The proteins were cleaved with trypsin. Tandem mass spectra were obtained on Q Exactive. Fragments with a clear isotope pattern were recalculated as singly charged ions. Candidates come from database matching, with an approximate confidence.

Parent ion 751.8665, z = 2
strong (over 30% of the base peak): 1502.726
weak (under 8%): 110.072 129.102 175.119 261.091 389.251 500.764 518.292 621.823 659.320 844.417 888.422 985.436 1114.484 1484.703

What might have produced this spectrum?
MELERPGGN[+0.9840]EITR
Confidence: 0.98

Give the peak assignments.
1502.726 -> parent; 518.292 -> y4; 985.436 -> b9; 844.417 -> y8; 621.823 -> y11 2+; 175.119 -> y1; 261.091 -> b2; 500.764 -> y9 2+; 659.320 -> b5; 1114.484 -> b10; 389.251 -> y3

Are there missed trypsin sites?
Count: 0.

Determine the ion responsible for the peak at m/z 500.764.
What appears at m/z 500.764 is y9 2+, namely the last 9 residues (RPGGNEITR), charge 2+.

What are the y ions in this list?
y1, y3, y4, y8, y9 and y11.

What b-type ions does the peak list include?
b2, b5, b9 and b10.